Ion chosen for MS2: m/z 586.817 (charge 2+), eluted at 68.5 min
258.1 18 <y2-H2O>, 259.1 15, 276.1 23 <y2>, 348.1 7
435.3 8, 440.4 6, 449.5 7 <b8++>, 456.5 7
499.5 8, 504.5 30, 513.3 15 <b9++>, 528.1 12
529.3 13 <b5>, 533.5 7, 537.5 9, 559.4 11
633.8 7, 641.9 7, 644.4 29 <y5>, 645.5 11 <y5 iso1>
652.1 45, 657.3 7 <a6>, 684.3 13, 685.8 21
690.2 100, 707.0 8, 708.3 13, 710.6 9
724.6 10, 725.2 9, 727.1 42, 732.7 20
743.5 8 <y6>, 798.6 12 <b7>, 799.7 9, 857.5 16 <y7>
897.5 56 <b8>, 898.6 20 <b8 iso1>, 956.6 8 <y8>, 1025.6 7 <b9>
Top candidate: TDVNVRLVQE
Confidence: confident
Chemical formula: C49H85N15O18
Calculated mass: 1171.6197 Da
Backbone bonds with an ion: 7 of 9
Taxon: Schizosaccharomyces pombe

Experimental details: Organism: Schizosaccharomyces pombe OY26. Conditions of this sample: strain: oy26; material: whole cell lysate; extract: in-gel digest with GluC. The proteins underwent Glu-C digestion. Data were collected with CID fragmentation on LTQ Orbitrap Elite. Fragment m/z values are accurate only to about 0.5.